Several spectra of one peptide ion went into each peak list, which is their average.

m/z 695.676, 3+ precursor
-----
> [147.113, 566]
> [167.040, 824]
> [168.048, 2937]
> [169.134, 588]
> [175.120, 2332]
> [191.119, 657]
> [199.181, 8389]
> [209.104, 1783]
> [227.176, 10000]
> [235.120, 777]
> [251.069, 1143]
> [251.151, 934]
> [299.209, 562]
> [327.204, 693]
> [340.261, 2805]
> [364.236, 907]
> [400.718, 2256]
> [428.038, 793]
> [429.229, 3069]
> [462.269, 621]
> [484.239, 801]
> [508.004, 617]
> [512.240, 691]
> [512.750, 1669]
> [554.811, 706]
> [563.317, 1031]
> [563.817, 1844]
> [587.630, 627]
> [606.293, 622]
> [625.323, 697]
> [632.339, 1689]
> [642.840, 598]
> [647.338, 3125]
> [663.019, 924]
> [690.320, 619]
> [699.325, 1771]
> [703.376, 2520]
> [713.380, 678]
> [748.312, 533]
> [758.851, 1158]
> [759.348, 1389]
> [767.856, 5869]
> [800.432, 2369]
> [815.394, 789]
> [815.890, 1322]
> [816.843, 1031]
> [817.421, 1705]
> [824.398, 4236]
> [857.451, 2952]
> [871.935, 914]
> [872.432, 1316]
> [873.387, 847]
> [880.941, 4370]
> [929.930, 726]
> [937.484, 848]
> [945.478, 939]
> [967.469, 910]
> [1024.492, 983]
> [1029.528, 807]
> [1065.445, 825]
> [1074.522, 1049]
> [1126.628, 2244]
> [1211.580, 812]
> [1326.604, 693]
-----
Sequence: ILILHADHEQNAS[Phospho]TSTVR
Probability correct: 0.90
Next best: ILILHADHEQNAST[Phospho]STVR [0.05]
The peaks do not settle the modification site.
Modifications: phosphorylation on S13; Elemental formula: C85H142N27O32P; Calculated mass: 2084.0052 Da; Backbone bonds with an ion: 8 of 17; Organism: Escherichia coli; Order not shown by the fragments: A6-N11, A12-S13, S15-V17
Ion assignments, taking the likeliest candidate: 175.12 y1+ | 462.27 y4+ | 563.32 y5+ | 748.31 y13++ | 816.84 y14++ | 873.39 y15++ | 929.93 y16++ | 227.18 b2+ | 340.26 b3+ | 642.84 b11++ | 632.34 y6-H3PO4+ | 703.38 y7-H3PO4+ | 817.42 y8-H3PO4+ | 945.48 y9-H3PO4+ | 1074.52 y10-H3PO4+ | 1211.58 y11-H3PO4+ | 606.29 y11-H3PO4++ | 1326.60 y12-H3PO4+ | 699.33 y13-H3PO4++ | 767.86 y14-H3PO4++ | 824.40 y15-H3PO4++ | 880.94 y16-H3PO4++ | 937.48 y17-H3PO4++ | 199.18 a2+ | 663.02 p-H3PO4+++ | 209.10 int(HA) | 251.15 int(LH) | 364.24 int(ILH)

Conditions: The sample analysed here came from Escherichia coli. The fragments were produced by HCD.